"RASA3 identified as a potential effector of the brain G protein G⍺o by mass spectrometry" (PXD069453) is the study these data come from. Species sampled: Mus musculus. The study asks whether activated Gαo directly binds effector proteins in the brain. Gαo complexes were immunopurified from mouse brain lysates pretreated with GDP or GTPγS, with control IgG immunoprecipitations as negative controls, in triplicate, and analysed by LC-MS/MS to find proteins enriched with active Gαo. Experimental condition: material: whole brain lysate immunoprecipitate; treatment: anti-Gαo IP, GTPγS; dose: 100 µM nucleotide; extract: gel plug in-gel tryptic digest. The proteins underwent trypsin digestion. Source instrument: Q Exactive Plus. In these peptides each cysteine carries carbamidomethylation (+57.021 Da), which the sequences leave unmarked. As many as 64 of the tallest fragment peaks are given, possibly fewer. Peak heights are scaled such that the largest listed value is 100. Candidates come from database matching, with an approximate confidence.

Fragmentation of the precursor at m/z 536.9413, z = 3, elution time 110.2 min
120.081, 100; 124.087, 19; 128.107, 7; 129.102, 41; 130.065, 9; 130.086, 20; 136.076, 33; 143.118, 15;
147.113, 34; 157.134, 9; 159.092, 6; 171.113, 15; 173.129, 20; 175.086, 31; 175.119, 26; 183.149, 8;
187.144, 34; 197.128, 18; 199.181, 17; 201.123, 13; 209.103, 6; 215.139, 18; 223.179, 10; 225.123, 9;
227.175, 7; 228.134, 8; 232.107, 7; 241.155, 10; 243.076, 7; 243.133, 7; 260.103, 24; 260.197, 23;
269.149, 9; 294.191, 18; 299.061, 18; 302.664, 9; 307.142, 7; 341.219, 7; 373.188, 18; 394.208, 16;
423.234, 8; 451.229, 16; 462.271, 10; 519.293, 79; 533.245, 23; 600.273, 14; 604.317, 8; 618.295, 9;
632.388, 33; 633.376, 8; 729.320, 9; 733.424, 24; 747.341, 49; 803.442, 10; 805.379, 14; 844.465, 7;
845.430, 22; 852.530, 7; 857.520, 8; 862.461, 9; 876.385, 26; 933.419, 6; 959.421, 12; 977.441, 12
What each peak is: y1 +K (147.11) | y2 +I (260.20) | y3 +W[Oxidation] (462.27) | y4 +G (519.29) | y6 +TI (733.42) | y7 +E (862.46) | b4 (533.25) | b6 +VD (747.34) | b7 +E (876.39) | b8 +T (977.44) | y1-H2O (129.10) | y1-NH3 (130.09) | b8-H2O (959.42) | IG-CO internal (143.12) | IG internal (171.11) | TI-CO internal (187.14) | TI-H2O internal (197.13) | TI internal (215.14) | GW[Oxidation]-CO internal (232.11) | GW[Oxidation] internal (260.10) | IGW[Oxidation] internal (373.19) | F immonium (120.08) | W immonium (159.09)
Best hit: FNRDVDETIGW[Oxidation]IK (fairly high)
PTMs: oxidation on W11
Molecular formula: C72H109N19O23
Calculated monoisotopic mass: 1607.7944 Da
Intensity explained: 54%
Backbone bonds with an ion: 8 of 12
Organism: Mus musculus
Precursor neutral mass: 1607.802 Da